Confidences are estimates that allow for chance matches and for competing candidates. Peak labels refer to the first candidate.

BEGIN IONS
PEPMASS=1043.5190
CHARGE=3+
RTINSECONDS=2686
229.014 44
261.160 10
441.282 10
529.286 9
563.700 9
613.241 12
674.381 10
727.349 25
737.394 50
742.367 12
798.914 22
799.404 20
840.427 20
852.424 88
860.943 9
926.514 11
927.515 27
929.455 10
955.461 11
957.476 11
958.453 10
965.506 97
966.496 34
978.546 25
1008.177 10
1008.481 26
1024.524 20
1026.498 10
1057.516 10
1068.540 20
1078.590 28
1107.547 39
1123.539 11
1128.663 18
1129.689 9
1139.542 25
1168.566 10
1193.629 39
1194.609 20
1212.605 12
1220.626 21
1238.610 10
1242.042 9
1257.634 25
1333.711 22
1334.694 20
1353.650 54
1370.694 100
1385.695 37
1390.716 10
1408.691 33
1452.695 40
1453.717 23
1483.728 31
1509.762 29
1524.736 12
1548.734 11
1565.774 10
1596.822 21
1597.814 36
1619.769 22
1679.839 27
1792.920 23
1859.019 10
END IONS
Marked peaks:
* 737.39 = y6
* 852.42 = y7
* 929.46 = b8
* 965.51 = y8
* 1057.52 = b9
* 1078.59 = y9
* 1193.63 = y10
* 1257.63 = b11
* 1385.70 = b12
* 1390.72 = y12-H2O
* 1408.69 = y12
* 1509.76 = y13
* 1548.73 = b13
* 1619.77 = b14
Interpretation: YYHGPTPIQSLQYATSQDIIN[Deamidated]SFQSIR
How sure: highly likely, 90%
Next best: none
PTMs: deamidation on N21 | Formula: C141H210N36O45 | Monoisotopic mass: 3127.5251 Da | Mass error: +3.2 ppm | Cleavages seen: 12 of 26 | Protein match: General transcription factor IIH subunit 1 (GTF2H1, P32780) | Residues: 382-408 | Observed mass: 3127.535 Da | Order taken from the database: Y1-I8, S10-L11, S16-Q17, S22-R27

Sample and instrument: Sample species: Homo sapiens. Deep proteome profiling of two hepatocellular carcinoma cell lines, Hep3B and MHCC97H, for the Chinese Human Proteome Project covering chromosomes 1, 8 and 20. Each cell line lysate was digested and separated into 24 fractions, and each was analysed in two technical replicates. Ion dissociation was performed by HCD.